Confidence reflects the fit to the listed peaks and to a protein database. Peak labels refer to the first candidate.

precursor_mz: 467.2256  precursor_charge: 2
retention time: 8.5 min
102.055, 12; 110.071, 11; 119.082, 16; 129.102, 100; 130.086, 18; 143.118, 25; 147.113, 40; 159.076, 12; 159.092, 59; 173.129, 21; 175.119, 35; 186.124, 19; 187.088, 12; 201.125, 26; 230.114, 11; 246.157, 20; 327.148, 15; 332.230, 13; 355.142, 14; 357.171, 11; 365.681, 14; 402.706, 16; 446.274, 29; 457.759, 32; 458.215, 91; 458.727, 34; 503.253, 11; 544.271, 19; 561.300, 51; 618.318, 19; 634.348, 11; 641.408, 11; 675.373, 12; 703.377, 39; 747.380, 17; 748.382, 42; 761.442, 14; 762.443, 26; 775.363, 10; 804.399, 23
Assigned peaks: 147.11 is y(1) +K | 332.23 is y(3) +GK | 446.27 is y(4) +N | 561.30 is y(5) +D | 747.38 is y(6) +W | 804.40 is y(7) +G | 402.71 is y(7)++ | 129.10 is y(1)-H2O | 130.09 is y(1)-NH3 | 544.27 is y(5)-NH3 | 365.68 is y(6)-NH3++ | 355.14 is b(3)-H2O | 102.06 is a(1) | 159.08 is a(2) | 458.22 is parent-H2O++ | 186.12 is internal GK | 159.09 is imm. W
Peptide: EGWDNGKK (0.99)
Chemical formula: C40H60N12O14
Theoretical neutral mass: 932.4352 Da
Precursor mass error: +1.6 ppm
Matched intensity: 54%
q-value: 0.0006
Precursor neutral mass: 932.437 Da
Order not fixed by the main ion series: G6-K7

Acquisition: The study's record names Cellulophaga lytica and Pseudosulfitobacter pseudonitzschiae. The sample: material: cells from agar colonies; medium: RMAR agar (1.2% agar). The protein sample was treated with trypsin for digestion. Instrument: Orbitrap Exploris 480; fragmentation: HCD.